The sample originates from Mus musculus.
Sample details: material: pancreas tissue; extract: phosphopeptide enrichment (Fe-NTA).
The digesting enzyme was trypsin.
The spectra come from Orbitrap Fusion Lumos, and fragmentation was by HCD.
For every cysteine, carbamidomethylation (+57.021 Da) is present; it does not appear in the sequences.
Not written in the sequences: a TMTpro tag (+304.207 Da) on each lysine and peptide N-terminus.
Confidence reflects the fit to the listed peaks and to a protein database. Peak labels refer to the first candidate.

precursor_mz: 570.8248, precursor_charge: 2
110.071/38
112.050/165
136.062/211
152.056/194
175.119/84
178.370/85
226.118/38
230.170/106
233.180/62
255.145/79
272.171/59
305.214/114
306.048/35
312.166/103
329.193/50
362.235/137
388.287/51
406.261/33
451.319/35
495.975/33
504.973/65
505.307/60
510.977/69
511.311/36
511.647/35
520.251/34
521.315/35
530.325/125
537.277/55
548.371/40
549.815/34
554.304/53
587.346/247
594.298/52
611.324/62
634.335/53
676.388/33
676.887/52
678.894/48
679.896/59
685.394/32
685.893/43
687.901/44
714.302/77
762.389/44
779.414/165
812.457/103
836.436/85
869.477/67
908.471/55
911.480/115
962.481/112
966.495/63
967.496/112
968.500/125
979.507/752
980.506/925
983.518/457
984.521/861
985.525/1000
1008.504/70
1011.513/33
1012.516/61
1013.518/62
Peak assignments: 175.119 y(1)+ +R, 272.171 y(2)+ +P, 329.193 y(3)+ +G, 554.304 y(5)+ +PQ, 611.324 y(6)+ +G, 779.414 y(8)+ +PA, 362.235 b(1)+ +G, 530.325 b(3)+ +PA, 587.346 b(4)+ +G, 812.457 b(6)+ +PQ, 869.477 b(7)+ +G, 255.145 y(2)-NH3+, 312.166 y(3)-NH3+, 537.277 y(5)-NH3+, 594.298 y(6)-NH3+, 762.389 y(8)-NH3+, 305.214 intact tag
Ranked matches:
1) GPAGPQGPR (moderate)
2) GAPGPQGPR (very low)
The evidence is split between these peptides.
Precursor neutral mass: 1139.635 Da